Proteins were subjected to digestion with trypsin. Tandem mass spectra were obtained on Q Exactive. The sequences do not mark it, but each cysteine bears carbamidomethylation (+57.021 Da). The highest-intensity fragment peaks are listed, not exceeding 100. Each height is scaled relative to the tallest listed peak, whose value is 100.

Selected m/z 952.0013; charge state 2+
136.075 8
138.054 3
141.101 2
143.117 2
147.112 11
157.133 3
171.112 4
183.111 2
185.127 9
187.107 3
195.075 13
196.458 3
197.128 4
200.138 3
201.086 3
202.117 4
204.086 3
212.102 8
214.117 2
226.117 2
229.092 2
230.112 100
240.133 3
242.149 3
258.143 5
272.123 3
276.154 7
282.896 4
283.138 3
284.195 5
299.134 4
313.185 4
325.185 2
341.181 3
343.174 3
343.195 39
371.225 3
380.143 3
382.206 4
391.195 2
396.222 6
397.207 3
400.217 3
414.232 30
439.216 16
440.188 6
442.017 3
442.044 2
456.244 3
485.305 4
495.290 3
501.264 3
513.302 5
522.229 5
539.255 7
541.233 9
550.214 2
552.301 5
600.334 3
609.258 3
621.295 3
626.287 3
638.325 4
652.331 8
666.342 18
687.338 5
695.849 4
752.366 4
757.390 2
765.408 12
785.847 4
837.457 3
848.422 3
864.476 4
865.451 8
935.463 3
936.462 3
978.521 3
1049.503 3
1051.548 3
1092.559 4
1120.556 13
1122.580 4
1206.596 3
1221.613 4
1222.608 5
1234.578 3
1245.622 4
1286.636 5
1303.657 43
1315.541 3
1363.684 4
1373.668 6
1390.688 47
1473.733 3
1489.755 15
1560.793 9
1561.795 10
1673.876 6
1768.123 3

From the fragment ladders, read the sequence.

Neutral mass 1901.988 Da (precursor m/z 952.0013, 2+).

y series | from C-terminus | start H2O + H+ (19.018):
y1 147.112: +128.094 = K
y2 276.154: +129.042 = E
y3 439.216: +163.062 = Y
y4 552.301: +113.085 = L/I
y5 666.342: +114.041 = N
y6 765.408: +99.066 = V
y7 864.476: +99.068 = V
y8 978.521: +114.045 = N
y9 1092.559: +114.038 = N
y10 1206.596: +114.037 = N
y11 1303.657: +97.061 = P
y12 1390.688: +87.031 = S
y13 1489.755: +99.067 = V
y14 1560.793: +71.038 = A
y15 1673.876: +113.083 = L/I
Last y ion to whole peptide (MH+): 229.12 = possibly Q + T (order not shown)

b ions in order from the N-terminus, measured from a proton (1.007):
b2 230.112: +229.105 = possibly Q + T (order not shown)
b3 343.195: +113.083 = L/I
b4 414.232: +71.037 = A
b5 513.302: +99.070 = V
b6 600.334: +87.032 = S

So far the sequence reads [229.105]LAVSPNNNVVNLYEK, with masses in place of the unread parts. Read L as L or I.

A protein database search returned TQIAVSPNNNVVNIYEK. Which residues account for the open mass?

TQ accounts for the 229.105 gap (calc. 229.106).
Total: 1901.985 Da calculated, 1901.988 Da from the precursor.

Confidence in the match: firm
Ions assigned: 230.112 (b2); 1390.688 (y12); 1303.657 (y11); 343.195 (b3); 414.232 (b4); 666.342 (y5); 439.216 (y3); 1489.755 (y13); 765.408 (y6); 147.112 (y1); 1561.795 (y14 isotope); 1560.793 (y14); 185.127 (IA internal); 652.331 (y11²⁺); 212.102 (b2-H2O); 136.075 (imm Y); 539.255 (PNNNV internal); 276.154 (y2); 1373.668 (y12-NH3); 440.188 (PNNN internal); 1673.876 (y15); 396.222 (b4-H2O); 258.143 (y2-H2O); 513.302 (b5); 552.301 (y4); 1286.636 (y11-NH3); 284.195 (IAV internal); 687.338 (y12-NH3²⁺); 171.112 (AV internal); 1092.559 (y9); 313.185 (QIA internal); 485.305 (a5); 695.849 (y12²⁺); 202.117 (a2); 864.476 (y7); 299.134 (SPN internal); 638.325 (PNNNVV internal); 495.290 (b5-H2O); 242.149 (QI internal); 187.107 (VS internal); 157.133 (IA-CO internal); 600.334 (b6); 397.207 (b4-NH3); 978.521 (y8); 1206.596 (y10); 371.225 (IAVS internal); 325.185 (b3-H2O); 143.117 (AV-CO internal); 214.117 (NV internal); 391.195 (NIY internal); 229.092 (NN internal)